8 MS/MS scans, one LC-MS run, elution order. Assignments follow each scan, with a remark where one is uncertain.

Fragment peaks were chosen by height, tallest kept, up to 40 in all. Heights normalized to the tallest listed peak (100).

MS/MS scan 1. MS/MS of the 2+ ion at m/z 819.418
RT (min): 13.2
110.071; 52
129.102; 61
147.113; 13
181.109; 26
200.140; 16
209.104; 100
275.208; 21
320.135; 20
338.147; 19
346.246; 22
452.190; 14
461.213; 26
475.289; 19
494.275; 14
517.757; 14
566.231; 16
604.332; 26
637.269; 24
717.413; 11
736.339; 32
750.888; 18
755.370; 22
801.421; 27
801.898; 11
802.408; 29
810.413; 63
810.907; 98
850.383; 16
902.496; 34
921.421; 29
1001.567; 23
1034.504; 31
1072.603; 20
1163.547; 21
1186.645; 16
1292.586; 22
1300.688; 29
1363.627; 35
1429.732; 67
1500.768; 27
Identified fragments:
- 147.113: y1
- 275.208: y2
- 346.246: y3
- 475.289: y4
- 604.332: y5
- 717.413: y6
- 902.496: y8
- 1001.567: y9
- 1072.603: y10
- 1186.645: y11
- 1300.688: y12
- 1429.732: y13
- 1500.768: y14
- 750.888: y14 2+
- 209.104: b2
- 338.147: b3
- 452.190: b4
- 566.231: b5
- 637.269: b6
- 736.339: b7
- 850.383: b8
- 921.421: b9
- 461.213: b9 2+
- 1034.504: b10
- 517.757: b10 2+
- 1163.547: b11
- 1292.586: b12
- 1363.627: b13
- 129.102: y1-H2O
- 320.135: b3-H2O
- 181.109: a2
- 810.413: parent-H2O 2+
- 810.907: parent-NH3 2+
- 200.140: internal-AK
- 110.071: imm H
Peptide: HAENNAVNAIEEAKK
Certainty: 99%
Organism: Methanococcus maripaludis

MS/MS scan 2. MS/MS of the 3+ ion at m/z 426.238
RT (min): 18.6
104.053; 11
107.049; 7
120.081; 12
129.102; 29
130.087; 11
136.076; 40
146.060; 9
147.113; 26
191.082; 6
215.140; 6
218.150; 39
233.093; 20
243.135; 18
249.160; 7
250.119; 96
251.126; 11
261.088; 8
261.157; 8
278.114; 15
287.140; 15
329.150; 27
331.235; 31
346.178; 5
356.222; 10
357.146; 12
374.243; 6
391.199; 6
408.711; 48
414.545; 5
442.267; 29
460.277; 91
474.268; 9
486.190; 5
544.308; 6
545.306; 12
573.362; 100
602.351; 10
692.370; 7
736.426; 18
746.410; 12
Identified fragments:
- 147.113: y1
- 261.157: y2
- 374.243: y3
- 602.351: y5
- 544.308: b5
- 129.102: y1-H2O
- 130.087: y1-NH3
- 120.081: b2-H2O 2+
- 104.053: imm M
Peptide: KQTVSMDLINK
Certainty: 90%
Organism: Methanococcus maripaludis
Apparently also in the isolation window: LTMDELIEALK [z=3] - b2 215.140, y3 331.235, b3 346.178, y4 460.277, y5 573.362

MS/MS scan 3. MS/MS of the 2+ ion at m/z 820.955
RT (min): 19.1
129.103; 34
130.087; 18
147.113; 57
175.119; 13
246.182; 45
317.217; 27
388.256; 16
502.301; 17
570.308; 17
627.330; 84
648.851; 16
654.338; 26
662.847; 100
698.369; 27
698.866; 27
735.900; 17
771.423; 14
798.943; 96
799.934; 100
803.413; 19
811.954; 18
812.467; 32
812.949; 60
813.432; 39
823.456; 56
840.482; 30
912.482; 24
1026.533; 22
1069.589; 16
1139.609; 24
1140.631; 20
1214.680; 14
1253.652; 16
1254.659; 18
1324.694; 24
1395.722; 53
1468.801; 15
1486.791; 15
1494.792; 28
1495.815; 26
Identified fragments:
- 147.113: y1
- 246.182: y2
- 317.217: y3
- 388.256: y4
- 502.301: y5
- 912.482: b8
- 1026.533: b9
- 1139.609: b10
- 570.308: b10 2+
- 1253.652: b11
- 627.330: b11 2+
- 1324.694: b12
- 662.847: b12 2+
- 1395.722: b13
- 698.369: b13 2+
- 1494.792: b14
- 129.103: y1-H2O
- 130.087: y1-NH3
- 654.338: b12-NH3 2+
- 811.954: parent-H2O 2+
- 698.866: b13 2+ M+1
- 1254.659: b11 M+1
Peptide: TPILSREDNINAAVK
Certainty: 98%
Organism: Methanococcus maripaludis

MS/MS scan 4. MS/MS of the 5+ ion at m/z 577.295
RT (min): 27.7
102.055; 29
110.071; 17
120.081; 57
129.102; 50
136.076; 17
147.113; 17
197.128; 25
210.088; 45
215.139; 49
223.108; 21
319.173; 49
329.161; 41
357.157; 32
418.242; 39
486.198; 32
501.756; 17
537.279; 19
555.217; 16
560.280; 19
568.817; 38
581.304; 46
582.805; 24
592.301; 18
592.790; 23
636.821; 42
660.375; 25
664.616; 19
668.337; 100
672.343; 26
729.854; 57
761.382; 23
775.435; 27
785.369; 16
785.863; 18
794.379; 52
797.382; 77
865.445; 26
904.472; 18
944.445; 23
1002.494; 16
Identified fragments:
- 147.113: y1
- 865.445: y8
- 1002.494: y9
- 501.756: y9 2+
- 537.279: y10 2+
- 636.821: y12 2+
- 672.343: y13 2+
- 729.854: y14 2+
- 794.379: y15 2+
- 129.102: y1-H2O
- 592.301: y11-H2O 2+
- 592.790: y11-NH3 2+
- 785.369: y15-H2O 2+
- 785.863: y15-NH3 2+
- 582.805: b10-H2O 2+
- 761.382: b13-H2O 2+
- 797.382: b14-NH3 2+
- 102.055: a1
- 215.139: a2
- 110.071: imm H
- 120.081: imm F
Peptide: EIADDHKLFLIEDAAQAHGAEFEGKK
Certainty: 90%
Organism: Methanococcus maripaludis

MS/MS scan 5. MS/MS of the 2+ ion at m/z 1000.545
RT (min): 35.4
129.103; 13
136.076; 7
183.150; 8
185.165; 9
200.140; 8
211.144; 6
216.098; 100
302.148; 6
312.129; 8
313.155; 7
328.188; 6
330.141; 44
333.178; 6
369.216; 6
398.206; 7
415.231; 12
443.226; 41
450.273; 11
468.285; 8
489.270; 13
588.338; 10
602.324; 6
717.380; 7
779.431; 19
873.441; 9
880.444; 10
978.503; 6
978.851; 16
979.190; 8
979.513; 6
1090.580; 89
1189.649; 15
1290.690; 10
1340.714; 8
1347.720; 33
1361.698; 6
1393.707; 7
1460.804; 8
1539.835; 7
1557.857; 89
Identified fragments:
- 333.178: y3
- 489.270: y5
- 588.338: y6
- 717.380: y7
- 880.444: y8
- 1090.580: y10
- 1189.649: y11
- 1290.690: y12
- 1347.720: y13
- 1460.804: y14
- 1557.857: y15
- 779.431: y15 2+
- 216.098: b2
- 330.141: b3
- 443.226: b4
- 129.103: y1-H2O
- 200.140: y2-H2O
- 1539.835: y15-H2O
- 312.129: b3-H2O
- 302.148: a3
- 415.231: a4
- 183.150: internal-LP-CO
- 211.144: internal-LP
- 369.216: internal-PIGT
- 468.285: internal-PIGTV
- 602.324: internal-PIYEV
- 136.076: imm Y
Peptide: NTNLPIGTVPIYEVGVDAK
Certainty: 99%
Organism: Methanococcus maripaludis

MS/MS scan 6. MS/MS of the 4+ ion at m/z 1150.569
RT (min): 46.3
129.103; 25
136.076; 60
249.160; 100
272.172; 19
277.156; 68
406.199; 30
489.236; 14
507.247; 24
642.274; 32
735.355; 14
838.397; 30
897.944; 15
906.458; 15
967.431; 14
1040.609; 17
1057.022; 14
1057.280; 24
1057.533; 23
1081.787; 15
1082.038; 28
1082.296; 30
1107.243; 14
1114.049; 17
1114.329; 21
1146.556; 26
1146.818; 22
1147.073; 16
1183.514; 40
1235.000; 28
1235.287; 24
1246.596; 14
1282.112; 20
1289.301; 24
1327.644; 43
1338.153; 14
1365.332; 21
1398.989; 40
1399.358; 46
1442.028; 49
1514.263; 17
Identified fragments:
- 642.274: y5
- 838.397: y7
- 967.431: y8
- 1183.514: y10
- 1338.153: y23 2+
- 277.156: b2
- 406.199: b3
- 507.247: b4
- 735.355: b6
- 489.236: b4-H2O
- 249.160: a2
- 136.076: imm Y
Peptide: YLETLDYSLGRVGENTILAIKSDVEMDKYVSEEPVHEVEE
Certainty: 90%
Organism: Methanococcus maripaludis

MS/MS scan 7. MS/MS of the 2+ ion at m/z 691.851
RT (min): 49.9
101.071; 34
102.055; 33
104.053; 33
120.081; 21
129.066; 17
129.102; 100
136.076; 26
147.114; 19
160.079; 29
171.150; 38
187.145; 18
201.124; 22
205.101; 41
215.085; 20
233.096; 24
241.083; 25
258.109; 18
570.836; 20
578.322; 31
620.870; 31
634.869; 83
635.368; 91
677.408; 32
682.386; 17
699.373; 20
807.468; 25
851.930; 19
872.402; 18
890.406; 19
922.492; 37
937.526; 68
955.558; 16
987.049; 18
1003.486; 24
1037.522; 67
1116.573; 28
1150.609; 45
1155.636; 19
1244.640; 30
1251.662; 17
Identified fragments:
- 147.114: y1
- 807.468: y7
- 922.492: y8
- 1037.522: y9
- 1150.609: y10
- 1251.662: y11
- 233.096: b2
- 129.102: y1-H2O
- 215.085: b2-H2O
- 205.101: a2
- 104.053: imm M
- 120.081: imm F
Peptide: MTLDDFVDSVLK
Certainty: 99%
Organism: Methanococcus maripaludis

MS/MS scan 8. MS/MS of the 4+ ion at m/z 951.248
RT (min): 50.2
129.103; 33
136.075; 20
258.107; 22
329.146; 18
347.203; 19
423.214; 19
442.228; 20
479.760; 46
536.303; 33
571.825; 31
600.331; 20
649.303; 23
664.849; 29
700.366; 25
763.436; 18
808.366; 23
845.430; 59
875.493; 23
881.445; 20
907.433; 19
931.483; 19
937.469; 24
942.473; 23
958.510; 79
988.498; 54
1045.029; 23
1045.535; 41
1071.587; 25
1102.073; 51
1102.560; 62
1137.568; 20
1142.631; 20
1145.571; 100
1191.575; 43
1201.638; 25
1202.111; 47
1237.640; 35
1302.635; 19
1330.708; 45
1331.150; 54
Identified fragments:
- 347.203: y3
- 808.366: y7
- 907.433: y8
- 1191.575: y12
- 881.445: y17 2+
- 988.498: y19 2+
- 1045.029: y20 2+
- 1102.073: y21 2+
- 1145.571: y22 2+
- 1202.111: y23 2+
- 1237.640: y24 2+
- 649.303: b5
- 845.430: b7
- 423.214: b7 2+
- 958.510: b8
- 479.760: b8 2+
- 1071.587: b9
- 536.303: b9 2+
- 1142.631: b10
- 571.825: b10 2+
- 600.331: b11 2+
- 664.849: b12 2+
- 700.366: b13 2+
- 1302.635: y13-NH3
- 258.107: internal-AGE
- 329.146: internal-AGEA
- 442.228: internal-NIDV
- 1045.535: y20 2+ M+1
Peptide: MKLM[Oxidation]EPVILAGEALSNIDVDIDVKGGGIVSQMDATR
Certainty: 55%
Close rivals: M[Oxidation]KLMEPVILAGEALSNIDVDIDVKGGGIVSQMDATR, 35%
Organism: Methanococcus maripaludis

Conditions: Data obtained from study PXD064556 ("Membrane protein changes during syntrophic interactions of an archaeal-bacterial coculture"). The study covers Nitratidesulfovibrio vulgaris str. Hildenborough and Methanococcus maripaludis S2. Recorded for this sample: treatment: monoculture; material: whole cells; medium: CCMA medium, anaerobic, 37 °C; time: stationary phase. The digest was prepared with trypsin. Data were collected with HCD fragmentation on Orbitrap Exploris 480.